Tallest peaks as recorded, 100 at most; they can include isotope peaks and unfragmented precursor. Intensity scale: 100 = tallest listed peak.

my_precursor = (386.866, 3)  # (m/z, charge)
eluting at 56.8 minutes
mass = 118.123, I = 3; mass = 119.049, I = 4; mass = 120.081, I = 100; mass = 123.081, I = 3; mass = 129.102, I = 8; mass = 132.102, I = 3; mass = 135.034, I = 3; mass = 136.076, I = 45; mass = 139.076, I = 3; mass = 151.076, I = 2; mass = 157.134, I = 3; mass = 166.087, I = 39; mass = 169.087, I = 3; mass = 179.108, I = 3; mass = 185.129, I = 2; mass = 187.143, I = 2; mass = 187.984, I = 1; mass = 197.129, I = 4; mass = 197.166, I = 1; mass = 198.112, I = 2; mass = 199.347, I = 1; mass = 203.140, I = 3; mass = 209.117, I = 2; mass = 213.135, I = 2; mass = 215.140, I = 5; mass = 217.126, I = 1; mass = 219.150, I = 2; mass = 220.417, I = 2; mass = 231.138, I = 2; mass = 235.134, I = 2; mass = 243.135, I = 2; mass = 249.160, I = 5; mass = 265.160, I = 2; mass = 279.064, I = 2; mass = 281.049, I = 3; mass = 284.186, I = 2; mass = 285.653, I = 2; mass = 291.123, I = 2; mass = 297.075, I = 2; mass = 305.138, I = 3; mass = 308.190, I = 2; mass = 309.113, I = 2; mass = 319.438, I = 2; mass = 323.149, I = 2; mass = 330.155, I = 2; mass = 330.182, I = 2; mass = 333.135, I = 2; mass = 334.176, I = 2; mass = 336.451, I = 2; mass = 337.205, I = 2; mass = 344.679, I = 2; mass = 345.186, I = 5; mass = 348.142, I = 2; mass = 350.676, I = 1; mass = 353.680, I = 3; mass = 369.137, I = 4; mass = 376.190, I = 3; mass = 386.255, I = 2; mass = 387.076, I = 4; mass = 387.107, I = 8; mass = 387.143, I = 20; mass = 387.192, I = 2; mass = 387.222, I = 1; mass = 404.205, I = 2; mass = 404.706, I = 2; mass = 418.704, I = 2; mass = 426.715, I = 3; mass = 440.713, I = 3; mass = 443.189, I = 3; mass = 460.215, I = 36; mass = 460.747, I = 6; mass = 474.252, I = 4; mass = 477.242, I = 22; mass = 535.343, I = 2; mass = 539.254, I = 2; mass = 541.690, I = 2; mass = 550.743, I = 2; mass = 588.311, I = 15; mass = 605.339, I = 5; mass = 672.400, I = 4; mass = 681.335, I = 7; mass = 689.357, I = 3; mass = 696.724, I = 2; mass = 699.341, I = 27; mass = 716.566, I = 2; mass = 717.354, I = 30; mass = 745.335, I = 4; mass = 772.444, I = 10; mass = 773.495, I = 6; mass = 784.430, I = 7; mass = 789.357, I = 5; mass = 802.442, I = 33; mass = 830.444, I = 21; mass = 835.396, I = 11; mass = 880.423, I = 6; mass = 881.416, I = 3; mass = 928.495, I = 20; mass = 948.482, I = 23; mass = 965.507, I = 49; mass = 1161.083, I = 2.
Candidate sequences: {"RTSDKELYF": 0.99}
Molecular formula: C52H79N13O17 | Calculated mass: 1157.5717 Da | Explained intensity: 49% | Protein match: CMP-sialic acid transporter (SLC35A1, P78382) | Taxon: Homo sapiens | Measured neutral mass: 1157.576 Da | Order not fixed by the main ion series: R1-S3
Peak assignments:
imm. F	120.081
imm. Y	136.076
y1	166.087
int. EL-CO	215.140
int. EL	243.135
b5-H2O^2	285.653
b3	345.186
b4-NH3	443.189
b4	460.215
b5	588.311
a6	689.357
b6-H2O	699.341
b6	717.354
a7	802.442
b7	830.444

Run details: Material from Homo sapiens was analysed. Sample conditions: material: primary tumor tissue (colon); clinical group: gastrointestinal stromal tumor; extract: HLA class I peptides (W6/32 immunoprecipitation). Prep note: protease digestion skipped. Spectrometer: Orbitrap Ascend.